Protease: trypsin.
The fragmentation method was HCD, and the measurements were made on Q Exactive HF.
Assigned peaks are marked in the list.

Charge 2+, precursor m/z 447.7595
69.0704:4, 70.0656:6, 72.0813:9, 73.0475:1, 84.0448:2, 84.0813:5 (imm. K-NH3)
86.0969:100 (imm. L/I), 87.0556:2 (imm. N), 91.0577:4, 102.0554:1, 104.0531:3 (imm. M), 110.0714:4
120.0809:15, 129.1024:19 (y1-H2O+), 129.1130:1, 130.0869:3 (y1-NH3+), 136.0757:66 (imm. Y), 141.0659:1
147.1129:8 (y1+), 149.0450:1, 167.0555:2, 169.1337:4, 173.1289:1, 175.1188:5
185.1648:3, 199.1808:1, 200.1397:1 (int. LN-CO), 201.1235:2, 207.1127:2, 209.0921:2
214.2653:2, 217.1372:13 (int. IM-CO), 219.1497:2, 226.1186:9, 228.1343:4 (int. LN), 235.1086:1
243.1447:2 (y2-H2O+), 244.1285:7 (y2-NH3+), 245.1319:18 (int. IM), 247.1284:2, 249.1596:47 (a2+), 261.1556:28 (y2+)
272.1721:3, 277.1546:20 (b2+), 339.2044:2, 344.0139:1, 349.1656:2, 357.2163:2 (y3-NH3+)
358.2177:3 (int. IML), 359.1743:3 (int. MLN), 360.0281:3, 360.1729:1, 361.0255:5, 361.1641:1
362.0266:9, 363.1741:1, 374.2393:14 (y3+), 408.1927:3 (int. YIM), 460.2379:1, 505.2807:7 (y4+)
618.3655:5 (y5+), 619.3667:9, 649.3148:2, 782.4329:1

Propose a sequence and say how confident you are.
IYIMLNK
Confidence: near certain, 98%

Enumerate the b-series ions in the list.
b2.

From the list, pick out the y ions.
y1, y2, y3, y4 and y5.

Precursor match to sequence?
Theory gives m/z 447.7595; the error is then 0.0 ppm.